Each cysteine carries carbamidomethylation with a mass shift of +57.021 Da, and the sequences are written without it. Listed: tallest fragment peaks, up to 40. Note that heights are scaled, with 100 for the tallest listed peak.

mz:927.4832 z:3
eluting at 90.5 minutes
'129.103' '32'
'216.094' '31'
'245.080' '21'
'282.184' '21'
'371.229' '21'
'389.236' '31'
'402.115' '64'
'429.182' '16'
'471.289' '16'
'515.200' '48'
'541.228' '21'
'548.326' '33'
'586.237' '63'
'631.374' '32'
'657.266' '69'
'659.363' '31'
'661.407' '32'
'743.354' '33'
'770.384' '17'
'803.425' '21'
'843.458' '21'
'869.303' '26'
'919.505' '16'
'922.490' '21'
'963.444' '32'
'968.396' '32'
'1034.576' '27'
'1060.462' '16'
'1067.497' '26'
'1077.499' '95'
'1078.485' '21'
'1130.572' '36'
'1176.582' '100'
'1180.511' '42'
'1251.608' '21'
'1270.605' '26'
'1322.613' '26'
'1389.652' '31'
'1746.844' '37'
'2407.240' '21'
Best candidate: GTNTPTVIHIPLFNVVNCGDIETLR - 90%
Modified residues: only the fixed ones | Formula: C122H198N34O38S | Calculated monoisotopic mass: 2779.4327 Da | Precursor mass error: -1.8 ppm | Cleavages seen: 8 of 24 | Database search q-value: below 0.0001
Fragment ions:
mz,ion
631.37,y5
803.43,y7
843.46,b16-H2O²⁺
963.44,y8
1034.58,b10
1060.46,y9-NH3
1077.50,y9
1176.58,y10
1389.65,y12
2407.24,y21

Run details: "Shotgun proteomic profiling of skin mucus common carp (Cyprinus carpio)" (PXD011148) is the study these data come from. The sample derives from Cyprinus carpio. Protease: trypsin. Recorded on TripleTOF 5600.